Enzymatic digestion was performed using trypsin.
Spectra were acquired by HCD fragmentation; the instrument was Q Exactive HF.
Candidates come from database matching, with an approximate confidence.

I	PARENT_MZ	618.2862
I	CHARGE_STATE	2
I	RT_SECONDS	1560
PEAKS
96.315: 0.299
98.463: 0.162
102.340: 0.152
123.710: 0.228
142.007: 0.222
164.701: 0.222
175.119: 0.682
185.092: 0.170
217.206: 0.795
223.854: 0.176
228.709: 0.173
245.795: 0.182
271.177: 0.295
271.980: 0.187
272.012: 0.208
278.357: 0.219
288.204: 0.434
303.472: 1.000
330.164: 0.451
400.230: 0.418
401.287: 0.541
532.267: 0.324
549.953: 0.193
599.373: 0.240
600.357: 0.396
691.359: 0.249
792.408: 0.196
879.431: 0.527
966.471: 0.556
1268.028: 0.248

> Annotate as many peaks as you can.
175.119 = y1, 400.230 = y3, 691.359 = y5, 792.408 = y6, 879.431 = y7, 966.471 = y8, 532.267 = y9²⁺

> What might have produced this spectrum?
- GDPSSTYQPQR [99%]

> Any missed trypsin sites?
No.

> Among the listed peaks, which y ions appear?
y1, y3, y5, y6, y7, y8 and y9.

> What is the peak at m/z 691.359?
For m/z 691.359, the assignment is y5: the last 5 residues (YQPQR), charge 1+.

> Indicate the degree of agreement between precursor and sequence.
Error in ppm: 0.0 (calculated m/z 618.2862).